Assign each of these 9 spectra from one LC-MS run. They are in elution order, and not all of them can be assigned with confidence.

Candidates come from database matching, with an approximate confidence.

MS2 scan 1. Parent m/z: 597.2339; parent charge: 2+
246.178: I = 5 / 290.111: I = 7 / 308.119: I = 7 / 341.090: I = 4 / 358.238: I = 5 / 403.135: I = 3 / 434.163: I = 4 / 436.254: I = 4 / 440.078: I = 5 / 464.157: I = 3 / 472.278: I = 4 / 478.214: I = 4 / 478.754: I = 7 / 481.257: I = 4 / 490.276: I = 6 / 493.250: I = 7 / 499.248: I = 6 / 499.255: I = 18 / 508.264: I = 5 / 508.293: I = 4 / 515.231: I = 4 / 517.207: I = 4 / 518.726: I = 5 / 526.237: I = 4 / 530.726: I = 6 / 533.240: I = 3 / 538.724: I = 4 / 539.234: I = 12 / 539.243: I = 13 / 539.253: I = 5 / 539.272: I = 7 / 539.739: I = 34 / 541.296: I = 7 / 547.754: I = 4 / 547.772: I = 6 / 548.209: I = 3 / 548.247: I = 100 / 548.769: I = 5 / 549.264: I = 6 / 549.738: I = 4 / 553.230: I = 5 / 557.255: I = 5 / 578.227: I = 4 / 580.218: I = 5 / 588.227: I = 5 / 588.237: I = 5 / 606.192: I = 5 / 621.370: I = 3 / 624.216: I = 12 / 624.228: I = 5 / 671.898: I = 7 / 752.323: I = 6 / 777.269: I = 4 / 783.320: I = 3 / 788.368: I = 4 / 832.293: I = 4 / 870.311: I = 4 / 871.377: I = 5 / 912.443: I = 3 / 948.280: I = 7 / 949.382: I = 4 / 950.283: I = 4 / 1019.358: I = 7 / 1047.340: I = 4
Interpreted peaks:
548.247: parent-98^2
624.216: b6-98
948.280: b8
541.296: y5-98
246.178: y2
588.227: parent-18^2
1047.340: b9
949.382: b9-98
472.278: y4
783.320: y7
Candidate sequences:
1. S(+79.97)RSGSS(+79.97)PEVK, low, 60%
2. SRS(+79.97)GSS(+79.97)PEVK, very low, 25%
3. SRSGS(+79.97)S(+79.97)PEVK, very low, 5%
Source protein: Serine/arginine repetitive matrix protein 2 (SRRM2, Q9UQ35) | Position in protein: 1596-1605

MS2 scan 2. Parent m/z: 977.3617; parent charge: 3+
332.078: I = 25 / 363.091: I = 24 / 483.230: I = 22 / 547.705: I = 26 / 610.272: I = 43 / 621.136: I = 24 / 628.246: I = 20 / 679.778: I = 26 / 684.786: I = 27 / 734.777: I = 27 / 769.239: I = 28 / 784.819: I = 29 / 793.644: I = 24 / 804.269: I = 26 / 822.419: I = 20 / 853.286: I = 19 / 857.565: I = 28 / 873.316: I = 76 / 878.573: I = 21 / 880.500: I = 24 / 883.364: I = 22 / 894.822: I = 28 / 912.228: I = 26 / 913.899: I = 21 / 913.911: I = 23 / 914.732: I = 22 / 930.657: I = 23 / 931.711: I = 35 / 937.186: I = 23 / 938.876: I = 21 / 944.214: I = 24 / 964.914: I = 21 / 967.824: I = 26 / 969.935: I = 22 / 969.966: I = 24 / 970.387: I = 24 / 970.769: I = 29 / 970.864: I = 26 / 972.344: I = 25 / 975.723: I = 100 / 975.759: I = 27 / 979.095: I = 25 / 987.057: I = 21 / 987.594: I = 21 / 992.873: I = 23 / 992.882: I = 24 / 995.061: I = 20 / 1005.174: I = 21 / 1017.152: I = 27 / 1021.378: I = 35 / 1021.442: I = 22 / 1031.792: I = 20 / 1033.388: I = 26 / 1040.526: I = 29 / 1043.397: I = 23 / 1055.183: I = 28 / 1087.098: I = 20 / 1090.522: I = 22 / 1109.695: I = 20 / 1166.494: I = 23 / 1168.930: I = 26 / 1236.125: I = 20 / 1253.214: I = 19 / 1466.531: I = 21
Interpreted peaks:
1021.378: y17^2
894.822: b15^2
Candidate sequences:
1. DRDYSDHPSGGSY(+79.97)RDSYESY(+79.97)GNSR, very low, 15%
2. DRDYSDHPSGGSY(+79.97)RDSY(+79.97)ESYGNSR, very low, 10%
3. DRDYSDHPSGGSYRDSY(+79.97)ESY(+79.97)GNSR, very low, 10%

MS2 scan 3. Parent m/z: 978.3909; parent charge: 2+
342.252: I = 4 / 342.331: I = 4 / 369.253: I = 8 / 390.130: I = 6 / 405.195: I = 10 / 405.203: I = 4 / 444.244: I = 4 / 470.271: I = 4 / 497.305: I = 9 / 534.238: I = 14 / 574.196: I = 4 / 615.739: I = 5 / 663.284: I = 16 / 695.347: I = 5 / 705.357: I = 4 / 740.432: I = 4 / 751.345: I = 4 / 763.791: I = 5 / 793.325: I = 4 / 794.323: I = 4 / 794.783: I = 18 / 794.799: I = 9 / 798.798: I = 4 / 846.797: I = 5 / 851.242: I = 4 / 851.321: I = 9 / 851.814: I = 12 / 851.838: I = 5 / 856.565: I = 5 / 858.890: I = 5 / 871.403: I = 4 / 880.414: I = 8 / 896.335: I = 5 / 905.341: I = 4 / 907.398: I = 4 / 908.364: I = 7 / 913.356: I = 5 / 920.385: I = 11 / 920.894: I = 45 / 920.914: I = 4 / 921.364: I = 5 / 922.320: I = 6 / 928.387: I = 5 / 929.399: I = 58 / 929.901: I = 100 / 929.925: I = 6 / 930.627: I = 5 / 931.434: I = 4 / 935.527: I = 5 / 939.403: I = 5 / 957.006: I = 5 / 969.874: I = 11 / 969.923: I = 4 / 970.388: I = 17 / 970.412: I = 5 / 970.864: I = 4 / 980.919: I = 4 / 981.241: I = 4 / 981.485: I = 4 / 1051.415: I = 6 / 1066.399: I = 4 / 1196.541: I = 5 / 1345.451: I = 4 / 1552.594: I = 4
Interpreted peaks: none
Candidate sequences: no confident match

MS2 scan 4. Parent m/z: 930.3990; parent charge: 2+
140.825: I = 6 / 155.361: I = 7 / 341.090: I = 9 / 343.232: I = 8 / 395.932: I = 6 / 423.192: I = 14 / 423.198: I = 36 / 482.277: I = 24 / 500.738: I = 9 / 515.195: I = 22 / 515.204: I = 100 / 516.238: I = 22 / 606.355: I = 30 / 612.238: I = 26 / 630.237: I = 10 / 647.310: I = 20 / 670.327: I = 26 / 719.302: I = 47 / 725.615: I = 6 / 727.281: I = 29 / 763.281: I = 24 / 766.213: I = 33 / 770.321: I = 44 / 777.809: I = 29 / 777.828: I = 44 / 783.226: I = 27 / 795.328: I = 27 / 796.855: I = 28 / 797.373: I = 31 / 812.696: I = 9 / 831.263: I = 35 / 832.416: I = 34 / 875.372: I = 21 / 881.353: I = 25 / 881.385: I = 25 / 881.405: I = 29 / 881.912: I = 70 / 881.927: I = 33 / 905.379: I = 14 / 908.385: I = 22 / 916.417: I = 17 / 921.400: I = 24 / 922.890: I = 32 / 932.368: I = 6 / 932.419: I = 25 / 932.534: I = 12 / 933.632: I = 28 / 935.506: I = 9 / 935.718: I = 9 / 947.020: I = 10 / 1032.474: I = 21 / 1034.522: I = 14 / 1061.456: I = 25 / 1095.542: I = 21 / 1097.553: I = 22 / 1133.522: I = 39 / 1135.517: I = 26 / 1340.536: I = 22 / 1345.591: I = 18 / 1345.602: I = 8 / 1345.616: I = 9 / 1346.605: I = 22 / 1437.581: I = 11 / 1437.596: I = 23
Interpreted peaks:
515.204: y3
719.302: y10^2
1133.522: b9
423.198: b4
727.281: y5
881.405: parent-98^2
763.281: b6
921.400: parent-18^2
1437.596: y10
1340.536: y9
1346.605: b11 M+1
1032.474: b8
1345.591: b11
630.237: y4
Candidate sequences:
1. LGHDPY(+79.97)RLTPDPY(+79.97)R, high, 98%
Calculated mass: 1858.7805 Da | Source protein: Protein SON (SON, P18583) | Position in protein: 951-964

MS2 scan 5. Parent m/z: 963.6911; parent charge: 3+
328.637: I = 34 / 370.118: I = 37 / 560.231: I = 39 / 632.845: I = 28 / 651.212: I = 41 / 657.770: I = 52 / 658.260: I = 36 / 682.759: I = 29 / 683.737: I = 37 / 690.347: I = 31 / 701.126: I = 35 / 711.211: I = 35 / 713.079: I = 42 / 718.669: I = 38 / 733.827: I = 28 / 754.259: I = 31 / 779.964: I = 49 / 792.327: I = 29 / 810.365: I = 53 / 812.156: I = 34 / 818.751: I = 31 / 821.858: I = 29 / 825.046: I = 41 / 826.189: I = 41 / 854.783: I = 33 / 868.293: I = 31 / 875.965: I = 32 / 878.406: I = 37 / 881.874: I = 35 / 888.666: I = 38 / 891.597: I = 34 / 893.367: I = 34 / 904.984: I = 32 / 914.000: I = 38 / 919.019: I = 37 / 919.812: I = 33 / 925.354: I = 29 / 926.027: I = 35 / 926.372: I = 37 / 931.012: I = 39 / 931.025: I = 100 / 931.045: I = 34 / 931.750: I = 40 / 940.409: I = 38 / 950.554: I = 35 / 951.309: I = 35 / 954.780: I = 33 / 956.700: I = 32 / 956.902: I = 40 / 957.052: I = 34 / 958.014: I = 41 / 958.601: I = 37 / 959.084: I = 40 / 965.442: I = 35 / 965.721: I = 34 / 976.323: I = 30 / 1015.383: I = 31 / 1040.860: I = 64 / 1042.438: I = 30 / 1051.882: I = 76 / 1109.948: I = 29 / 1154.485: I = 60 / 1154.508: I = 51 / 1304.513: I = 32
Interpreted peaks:
931.025: parent-98^3
1154.485: y10
810.365: y7
657.770: y11^2
958.014: parent-17^3
868.293: b13^2
Candidate sequences:
1. SKDY(+79.97)DVY(+79.97)SDNDIC(+57.02)SQESEDNFAK, very low, 30%
2. S(+79.97)KDYDVY(+79.97)SDNDIC(+57.02)SQESEDNFAK, very low, 15%
3. S(+79.97)KDY(+79.97)DVYSDNDIC(+57.02)SQESEDNFAK, very low, 5%

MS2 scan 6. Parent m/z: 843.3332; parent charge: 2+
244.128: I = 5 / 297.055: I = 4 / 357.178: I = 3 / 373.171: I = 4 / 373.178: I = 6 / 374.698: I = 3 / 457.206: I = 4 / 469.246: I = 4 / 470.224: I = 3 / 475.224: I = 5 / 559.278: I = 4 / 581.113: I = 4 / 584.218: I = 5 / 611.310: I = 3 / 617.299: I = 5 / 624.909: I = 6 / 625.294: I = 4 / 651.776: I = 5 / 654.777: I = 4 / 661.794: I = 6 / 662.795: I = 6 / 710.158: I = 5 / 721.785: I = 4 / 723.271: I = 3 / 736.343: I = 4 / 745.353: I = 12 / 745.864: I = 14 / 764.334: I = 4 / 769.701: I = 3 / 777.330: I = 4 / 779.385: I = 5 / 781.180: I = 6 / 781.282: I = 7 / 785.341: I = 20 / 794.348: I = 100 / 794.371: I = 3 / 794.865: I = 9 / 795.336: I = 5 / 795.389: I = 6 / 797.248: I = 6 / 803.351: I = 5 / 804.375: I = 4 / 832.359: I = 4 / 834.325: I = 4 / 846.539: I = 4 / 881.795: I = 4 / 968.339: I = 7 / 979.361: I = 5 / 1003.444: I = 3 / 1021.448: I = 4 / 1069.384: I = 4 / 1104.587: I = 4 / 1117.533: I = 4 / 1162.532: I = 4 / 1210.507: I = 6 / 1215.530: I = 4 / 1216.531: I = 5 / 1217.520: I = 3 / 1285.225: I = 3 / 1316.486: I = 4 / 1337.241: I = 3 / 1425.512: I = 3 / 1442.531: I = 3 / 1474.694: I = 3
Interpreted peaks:
794.348: parent-98^2
968.339: y8
475.224: internal-EPFT
1216.531: y11-98 M+1
617.299: b5
244.128: b2
721.785: y12^2
1021.448: b9-98
1069.384: y9
1215.530: y11-98
469.246: y5-98
373.171: b3
834.325: parent-18^2
723.271: y7-98
1425.512: y12-17
1442.531: y12
470.224: b4
Candidate sequences:
1. DKEPFTFSS(+79.97)PAS(+79.97)GR, low, 55%
2. DKEPFTFS(+79.97)SPAS(+79.97)GR, very low, 20%
3. DKEPFTFS(+79.97)S(+79.97)PASGR, very low, 15%
Source protein: Transcription initiation factor TFIID subunit 2 (TAF2, Q6P1X5) | Position in protein: 1177-1190

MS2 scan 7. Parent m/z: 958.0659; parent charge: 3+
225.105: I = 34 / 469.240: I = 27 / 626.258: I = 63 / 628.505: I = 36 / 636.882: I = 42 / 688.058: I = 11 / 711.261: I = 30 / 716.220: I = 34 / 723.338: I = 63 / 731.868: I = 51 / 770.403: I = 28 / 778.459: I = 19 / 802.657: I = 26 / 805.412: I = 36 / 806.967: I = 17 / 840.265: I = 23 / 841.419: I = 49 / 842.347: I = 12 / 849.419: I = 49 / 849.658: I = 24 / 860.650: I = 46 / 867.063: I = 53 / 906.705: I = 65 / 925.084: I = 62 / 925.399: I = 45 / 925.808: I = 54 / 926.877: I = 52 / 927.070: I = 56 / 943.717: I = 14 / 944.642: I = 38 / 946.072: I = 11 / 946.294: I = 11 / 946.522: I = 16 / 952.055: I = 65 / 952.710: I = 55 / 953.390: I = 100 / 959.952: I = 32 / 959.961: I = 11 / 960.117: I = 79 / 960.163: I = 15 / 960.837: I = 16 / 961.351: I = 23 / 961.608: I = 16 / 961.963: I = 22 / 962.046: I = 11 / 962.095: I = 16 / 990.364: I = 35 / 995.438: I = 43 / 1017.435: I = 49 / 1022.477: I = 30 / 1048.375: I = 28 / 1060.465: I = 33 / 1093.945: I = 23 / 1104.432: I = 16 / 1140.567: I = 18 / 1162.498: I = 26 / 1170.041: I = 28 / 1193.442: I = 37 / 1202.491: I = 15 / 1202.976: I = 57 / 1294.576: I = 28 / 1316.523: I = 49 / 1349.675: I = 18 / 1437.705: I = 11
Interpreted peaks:
952.055: parent-18^3
925.399: parent-98^3
1193.442: y19-18^2
990.364: y15^2
1060.465: b19^2
469.240: b5
778.459: b8
1104.432: y17^2
1202.491: y19^2
Candidate sequences:
1. GPSLNPVLDY(+79.97)DHGSRSQESGYY(+79.97)DR, very low, 30%
2. GPSLNPVLDY(+79.97)DHGSRSQESGY(+79.97)YDR, very low, 20%

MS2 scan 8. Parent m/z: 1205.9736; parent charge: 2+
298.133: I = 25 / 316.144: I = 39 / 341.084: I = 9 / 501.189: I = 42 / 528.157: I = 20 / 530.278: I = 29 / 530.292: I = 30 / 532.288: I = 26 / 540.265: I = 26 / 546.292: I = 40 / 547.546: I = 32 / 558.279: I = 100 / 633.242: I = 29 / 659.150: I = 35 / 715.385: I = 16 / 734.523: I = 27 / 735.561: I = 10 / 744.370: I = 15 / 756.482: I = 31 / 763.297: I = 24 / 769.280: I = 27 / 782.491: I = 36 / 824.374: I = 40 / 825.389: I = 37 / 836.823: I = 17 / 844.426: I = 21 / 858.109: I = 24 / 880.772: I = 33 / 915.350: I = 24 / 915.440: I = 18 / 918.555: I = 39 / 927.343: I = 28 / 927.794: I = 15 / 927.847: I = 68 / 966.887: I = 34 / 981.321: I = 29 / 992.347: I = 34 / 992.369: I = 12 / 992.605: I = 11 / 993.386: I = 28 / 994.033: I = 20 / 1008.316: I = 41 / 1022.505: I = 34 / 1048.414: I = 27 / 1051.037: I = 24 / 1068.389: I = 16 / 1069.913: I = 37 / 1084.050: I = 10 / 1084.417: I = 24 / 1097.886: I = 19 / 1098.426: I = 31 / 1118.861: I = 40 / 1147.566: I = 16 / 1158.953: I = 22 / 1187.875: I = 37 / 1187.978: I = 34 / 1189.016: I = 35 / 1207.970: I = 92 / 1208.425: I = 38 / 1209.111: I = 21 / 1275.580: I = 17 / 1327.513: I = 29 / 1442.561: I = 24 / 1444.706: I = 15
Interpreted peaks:
558.279: b5
546.292: y4
824.374: y6
316.144: b3
1327.513: y9
927.343: y13^2
1048.414: y15^2
540.265: b5-18
1442.561: y10
1084.417: b9
Candidate sequences:
1. DTVLEPY(+79.97)ADPYY(+79.97)DYEIER, low, 60%
2. DTVLEPY(+79.97)ADPY(+79.97)YDYEIER, very low, 25%
Source protein: Zinc finger CCCH domain-containing protein 18 (ZC3H18, Q86VM9) | Position in protein: 361-378

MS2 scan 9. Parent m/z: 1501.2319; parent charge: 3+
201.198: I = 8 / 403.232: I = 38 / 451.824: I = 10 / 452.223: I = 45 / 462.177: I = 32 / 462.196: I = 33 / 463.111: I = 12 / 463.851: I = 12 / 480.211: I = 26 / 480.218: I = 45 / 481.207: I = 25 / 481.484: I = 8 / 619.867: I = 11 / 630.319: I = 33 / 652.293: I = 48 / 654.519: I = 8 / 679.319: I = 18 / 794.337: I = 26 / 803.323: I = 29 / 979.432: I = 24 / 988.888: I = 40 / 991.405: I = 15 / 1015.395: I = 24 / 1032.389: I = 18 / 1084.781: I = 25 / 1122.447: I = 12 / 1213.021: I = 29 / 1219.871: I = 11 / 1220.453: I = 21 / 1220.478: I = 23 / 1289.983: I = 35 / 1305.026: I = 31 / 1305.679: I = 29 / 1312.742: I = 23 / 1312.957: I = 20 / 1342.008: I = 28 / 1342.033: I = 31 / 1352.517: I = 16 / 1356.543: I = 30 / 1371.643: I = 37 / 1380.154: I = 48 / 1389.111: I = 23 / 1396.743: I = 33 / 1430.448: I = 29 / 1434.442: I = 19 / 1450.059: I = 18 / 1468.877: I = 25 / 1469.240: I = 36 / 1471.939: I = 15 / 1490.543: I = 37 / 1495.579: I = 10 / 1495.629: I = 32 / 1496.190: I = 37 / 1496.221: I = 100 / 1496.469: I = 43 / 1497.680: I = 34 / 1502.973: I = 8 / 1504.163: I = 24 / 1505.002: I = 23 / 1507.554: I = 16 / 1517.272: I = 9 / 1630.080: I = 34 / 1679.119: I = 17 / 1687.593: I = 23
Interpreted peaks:
403.232: y3
630.319: y6-98
462.196: b4-18
480.211: b4
979.432: b8
1015.395: y9
1495.579: y27^2
Candidate sequences:
1. TQSYPTDWSDDESNNPFSSTDANGDS(+79.97)NPFDDDATS(+79.97)GTEVR, very low, 20%
2. TQSYPTDWS(+79.97)DDESNNPFSSTDANGDSNPFDDDATS(+79.97)GTEVR, very low, 10%
3. TQSYPTDWSDDESNNPFSSTDANGDSNPFDDDAT(+79.97)S(+79.97)GTEVR, very low, 5%

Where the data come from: The sample material stems from Homo sapiens. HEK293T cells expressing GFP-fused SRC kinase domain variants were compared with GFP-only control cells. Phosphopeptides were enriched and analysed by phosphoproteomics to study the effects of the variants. The sample: strain: HEK293T; material: cell lysate; extract: TiO2 phosphopeptide enrichment. Peptides were produced with trypsin as the protease.